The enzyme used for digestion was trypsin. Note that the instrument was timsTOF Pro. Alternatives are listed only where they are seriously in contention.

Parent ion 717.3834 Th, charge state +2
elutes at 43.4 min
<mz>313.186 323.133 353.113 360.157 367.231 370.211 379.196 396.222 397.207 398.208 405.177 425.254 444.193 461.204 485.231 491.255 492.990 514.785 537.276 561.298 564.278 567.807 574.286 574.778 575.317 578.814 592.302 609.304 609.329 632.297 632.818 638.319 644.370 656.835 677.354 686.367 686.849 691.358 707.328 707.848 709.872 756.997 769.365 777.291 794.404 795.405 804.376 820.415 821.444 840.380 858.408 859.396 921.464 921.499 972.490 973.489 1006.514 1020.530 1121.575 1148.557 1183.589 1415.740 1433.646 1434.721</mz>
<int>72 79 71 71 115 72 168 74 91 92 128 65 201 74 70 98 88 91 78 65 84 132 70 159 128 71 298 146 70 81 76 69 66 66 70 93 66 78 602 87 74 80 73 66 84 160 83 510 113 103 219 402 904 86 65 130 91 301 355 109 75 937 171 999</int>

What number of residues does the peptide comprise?
13 residues in total.

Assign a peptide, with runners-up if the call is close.
1. QALTVTLDTTNTR	99%

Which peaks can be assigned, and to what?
[(313.186, "b3"), (396.222, "b4-H2O"), (397.207, "b4-NH3"), (491.255, "y4"), (561.298, "y10²⁺"), (574.286, "y5-H2O"), (592.302, "y5"), (707.328, "y6"), (820.415, "y7"), (921.464, "y8"), (1020.530, "y9"), (1121.575, "y10")]

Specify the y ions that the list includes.
y4, y5, y6, y7, y8, y9 and y10.